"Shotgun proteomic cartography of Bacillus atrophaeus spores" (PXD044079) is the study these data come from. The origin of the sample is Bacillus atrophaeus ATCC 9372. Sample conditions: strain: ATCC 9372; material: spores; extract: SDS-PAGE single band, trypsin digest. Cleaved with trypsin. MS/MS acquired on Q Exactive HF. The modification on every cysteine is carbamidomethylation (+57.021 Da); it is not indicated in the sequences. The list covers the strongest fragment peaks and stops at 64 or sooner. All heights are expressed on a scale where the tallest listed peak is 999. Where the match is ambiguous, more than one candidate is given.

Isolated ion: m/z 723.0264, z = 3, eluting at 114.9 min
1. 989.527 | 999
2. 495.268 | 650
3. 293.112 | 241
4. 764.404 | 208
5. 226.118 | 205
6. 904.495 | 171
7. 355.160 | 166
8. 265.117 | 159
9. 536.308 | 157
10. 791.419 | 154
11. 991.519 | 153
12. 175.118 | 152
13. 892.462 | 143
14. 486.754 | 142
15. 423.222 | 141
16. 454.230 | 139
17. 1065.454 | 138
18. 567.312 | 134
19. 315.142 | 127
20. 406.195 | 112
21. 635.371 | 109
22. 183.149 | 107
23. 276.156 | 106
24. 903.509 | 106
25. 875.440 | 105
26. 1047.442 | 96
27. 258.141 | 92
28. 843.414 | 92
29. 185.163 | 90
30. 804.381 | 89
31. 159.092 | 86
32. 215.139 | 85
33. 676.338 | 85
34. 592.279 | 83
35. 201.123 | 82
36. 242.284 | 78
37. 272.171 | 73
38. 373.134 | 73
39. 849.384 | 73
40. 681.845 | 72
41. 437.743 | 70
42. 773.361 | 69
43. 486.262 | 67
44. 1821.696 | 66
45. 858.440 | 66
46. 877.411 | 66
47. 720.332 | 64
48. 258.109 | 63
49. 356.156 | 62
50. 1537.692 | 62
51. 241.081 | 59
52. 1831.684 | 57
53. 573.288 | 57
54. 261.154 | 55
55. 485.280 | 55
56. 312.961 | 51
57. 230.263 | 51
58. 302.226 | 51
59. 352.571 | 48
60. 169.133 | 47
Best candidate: YEIWQEDTLPQEVLFEK (prob. 0.99)
PTMs: none
Monoisotopic mass: 2166.0521 Da
Matched intensity: 67%
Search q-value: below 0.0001
Source protein: 2-hydroxyacid dehydrogenase (BATR1942_15240, A0ABN3ZEP6)
Residues: 25-41
Precursor neutral mass: 2166.057 Da
Stretches of unproven order: Y1-E2, D7-T8, E16-K17
Peak labels:
1. 989.527 | 999 "y8"
2. 495.268 | 650 "y8^2"
3. 293.112 | 241 "b2"
4. 764.404 | 208 "y6"
5. 226.118 | 205 "int PQ"
6. 904.495 | 171 "?"
7. 355.160 | 166 "int PQE"
8. 265.117 | 159 "a2"
9. 536.308 | 157 "y4"
10. 791.419 | 154 "?"
11. 991.519 | 153 "?"
12. 175.118 | 152 "?"
13. 892.462 | 143 "y7"
14. 486.754 | 142 "y8-NH3^2"
15. 423.222 | 141 "y3"
16. 454.230 | 139 "int PQEV"
17. 1065.454 | 138 "b8"
18. 567.312 | 134 "int PQEVL"
19. 315.142 | 127 "int WQ"
20. 406.195 | 112 "b3"
21. 635.371 | 109 "y5"
22. 183.149 | 107 "?"
23. 276.156 | 106 "y2"
24. 903.509 | 106 "?"
25. 875.440 | 105 "y7-NH3"
26. 1047.442 | 96 "b8-H2O"
27. 258.141 | 92 "y2-H2O"
28. 843.414 | 92 "?"
29. 185.163 | 90 "?"
30. 804.381 | 89 "?"
31. 159.092 | 86 "imm W"
32. 215.139 | 85 "int TL"
33. 676.338 | 85 "?"
34. 592.279 | 83 "b4"
35. 201.123 | 82 "?"
36. 242.284 | 78 "?"
37. 272.171 | 73 "?"
38. 373.134 | 73 "int QED"
39. 849.384 | 73 "b6"
40. 681.845 | 72 "?"
41. 437.743 | 70 "y7-H2O^2"
42. 773.361 | 69 "?"
43. 486.262 | 67 "y8-H2O^2"
44. 1821.696 | 66 "?"
45. 858.440 | 66 "?"
46. 877.411 | 66 "?"
47. 720.332 | 64 "b5"
48. 258.109 | 63 "int QE"
49. 356.156 | 62 "?"
50. 1537.692 | 62 "?"
51. 241.081 | 59 "?"
52. 1831.684 | 57 "?"
53. 573.288 | 57 "?"
54. 261.154 | 55 "?"
55. 485.280 | 55 "?"
56. 312.961 | 51 "?"
57. 230.263 | 51 "?"
58. 302.226 | 51 "?"
59. 352.571 | 48 "?"
60. 169.133 | 47 "?"